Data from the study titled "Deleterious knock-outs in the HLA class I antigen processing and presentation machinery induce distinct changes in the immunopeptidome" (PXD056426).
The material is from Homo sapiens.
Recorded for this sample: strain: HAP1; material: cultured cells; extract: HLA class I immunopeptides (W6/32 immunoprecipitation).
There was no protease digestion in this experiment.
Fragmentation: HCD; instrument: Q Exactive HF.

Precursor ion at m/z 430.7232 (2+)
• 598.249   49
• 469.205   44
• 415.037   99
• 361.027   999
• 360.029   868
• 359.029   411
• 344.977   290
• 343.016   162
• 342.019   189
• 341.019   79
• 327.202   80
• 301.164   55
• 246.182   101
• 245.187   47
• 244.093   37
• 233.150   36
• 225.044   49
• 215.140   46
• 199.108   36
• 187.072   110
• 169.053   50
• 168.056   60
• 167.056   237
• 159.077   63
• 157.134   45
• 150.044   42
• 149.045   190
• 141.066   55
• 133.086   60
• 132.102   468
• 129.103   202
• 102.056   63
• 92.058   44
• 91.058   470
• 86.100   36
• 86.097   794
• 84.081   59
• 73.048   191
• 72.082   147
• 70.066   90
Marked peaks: 86.097 is imm. L/I; 132.102 is y1; 72.082 is imm. V; 187.072 is b2; 159.077 is a2; 102.056 is imm. E; 598.249 is b7-H2O; 245.187 is y2; 469.205 is b6-H2O; 244.093 is b3
Interpretation: GEGSGVEIL
Match confidence: 0.75
Alternative assignments: TGAEAGEII, 0.05; other, 0.20
The fragments do not clearly separate these candidates.
Neutral mass: 859.432 Da